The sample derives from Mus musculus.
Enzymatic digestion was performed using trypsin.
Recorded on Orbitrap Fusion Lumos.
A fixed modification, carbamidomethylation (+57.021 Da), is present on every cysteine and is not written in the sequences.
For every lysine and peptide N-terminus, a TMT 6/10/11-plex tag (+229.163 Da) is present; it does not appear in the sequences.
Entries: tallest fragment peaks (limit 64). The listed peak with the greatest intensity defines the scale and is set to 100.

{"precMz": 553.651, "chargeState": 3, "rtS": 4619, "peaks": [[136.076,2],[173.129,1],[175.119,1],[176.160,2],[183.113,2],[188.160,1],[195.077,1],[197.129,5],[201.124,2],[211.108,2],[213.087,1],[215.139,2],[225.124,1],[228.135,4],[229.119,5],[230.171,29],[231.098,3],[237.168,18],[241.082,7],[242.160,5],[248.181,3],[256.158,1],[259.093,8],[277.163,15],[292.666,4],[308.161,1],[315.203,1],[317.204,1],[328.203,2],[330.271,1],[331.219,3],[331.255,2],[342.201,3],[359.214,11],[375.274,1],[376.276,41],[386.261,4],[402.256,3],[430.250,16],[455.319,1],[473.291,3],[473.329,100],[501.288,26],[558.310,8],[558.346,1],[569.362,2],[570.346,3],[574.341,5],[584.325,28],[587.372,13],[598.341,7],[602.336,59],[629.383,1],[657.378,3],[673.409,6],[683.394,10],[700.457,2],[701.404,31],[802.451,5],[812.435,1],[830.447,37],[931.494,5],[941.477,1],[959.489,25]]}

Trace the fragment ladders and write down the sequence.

The precursor at m/z 553.651, charge 3+, has a neutral mass of 1657.931 Da.

With water plus a proton (19.018) as the starting point, the y ladder from the C-terminus reads:
y1 376.276: +357.258 = K(+229.16)
y2 473.329: +97.053 = P
y3 587.372: +114.043 = N
y4 700.457: +113.085 = L/I
How far from the last y ion to MH+? 958.48 = a stretch that the mass alone does not identify

We read the b series from the N-terminus, starting from a proton (1.007):
b1 359.214: +358.207 = E with the terminal +229.16
b2 430.250: +71.036 = A
b3 501.288: +71.038 = A
b4 602.336: +101.048 = T
b5 701.404: +99.068 = V
b6 830.447: +129.043 = E
b7 959.489: +129.042 = E

Spectrum assigned to EAATVEELNPK (calc. 1657.929 Da). The masses do not tell L from I, so that choice is not read from the ladders.

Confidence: confident, 99%
Explained peaks: 173.129 is internal-TV-CO, 183.113 is internal-TV-H2O, 201.124 is internal-TV, 211.108 is internal-VE-H2O, 228.135 is internal-LN, 229.119 is internal-VE, 230.171 is cleaved tag, 231.098 is internal-EE-CO, 237.168 is y(2)++, 241.082 is internal-EE-H2O, 259.093 is internal-EE, 331.219 is a(1), 359.214 is b(1), 376.276 is y(1), 402.256 is a(2), 430.250 is b(2), 455.319 is y(2)-H2O, 473.291 is a(3), 473.329 is y(2), 501.288 is b(3), 569.362 is y(3)-H2O, 570.346 is y(3)-NH3, 574.341 is a(4), 584.325 is b(4)-H2O, 587.372 is y(3), 602.336 is b(4), 673.409 is a(5), 683.394 is b(5)-H2O, 700.457 is y(4), 701.404 is b(5), 802.451 is a(6), 812.435 is b(6)-H2O, 830.447 is b(6), 931.494 is a(7), 941.477 is b(7)-H2O, 959.489 is b(7)